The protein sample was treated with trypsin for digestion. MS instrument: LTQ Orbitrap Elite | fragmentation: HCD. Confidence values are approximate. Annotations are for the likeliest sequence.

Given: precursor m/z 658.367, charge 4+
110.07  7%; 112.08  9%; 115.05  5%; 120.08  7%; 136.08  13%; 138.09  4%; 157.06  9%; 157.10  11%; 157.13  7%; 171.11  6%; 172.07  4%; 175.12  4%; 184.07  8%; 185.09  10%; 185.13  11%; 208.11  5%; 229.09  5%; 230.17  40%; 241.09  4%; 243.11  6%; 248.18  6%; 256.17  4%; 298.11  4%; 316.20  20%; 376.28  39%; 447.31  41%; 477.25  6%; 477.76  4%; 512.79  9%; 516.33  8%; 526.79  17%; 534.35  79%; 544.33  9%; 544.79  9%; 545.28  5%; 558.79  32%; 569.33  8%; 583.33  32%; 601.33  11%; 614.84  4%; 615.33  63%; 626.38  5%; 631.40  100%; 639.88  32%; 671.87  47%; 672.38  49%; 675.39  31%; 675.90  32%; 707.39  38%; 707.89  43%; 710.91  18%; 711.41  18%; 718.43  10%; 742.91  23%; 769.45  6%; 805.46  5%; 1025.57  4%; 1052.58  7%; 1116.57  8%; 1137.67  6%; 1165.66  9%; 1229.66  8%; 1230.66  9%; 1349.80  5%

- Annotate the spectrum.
  115.05 [internal GG], 136.08 [immonium Y], 157.10 [internal SP-CO], 157.13 [internal LA-CO], 171.11 [internal VA], 172.07 [internal GN], 185.09 [internal SP], 185.13 [internal LA], 229.09 [internal GGN], 230.17 [whole tag], 256.17 [internal LAA], 316.20 [y4++], 376.28 [y1], 447.31 [y2], 477.25 [b6++], 516.33 [y3-H2O], 534.35 [y3], 558.79 [b7++], 615.33 [b8++], 631.40 [y4], 671.87 [b9++], 672.38 [b9++ iso1], 707.39 [b10++], 707.89 [b10++ iso1], 718.43 [y5], 742.91 [b11++], 805.46 [y6], 1116.57 [b7], 1165.66 [b8-CH4SO], 1229.66 [b8], 1230.66 [b8 iso1]

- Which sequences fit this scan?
  [TMT6plex]-M[Oxidation]RYVASYLLAALGGNSSPSAK[TMT6plex]
How sure: confident, 99%

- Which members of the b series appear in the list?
  b6, b7, b8, b9, b10 and b11.

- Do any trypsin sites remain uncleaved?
  The enzyme failed to cut after R2, giving a count of 1.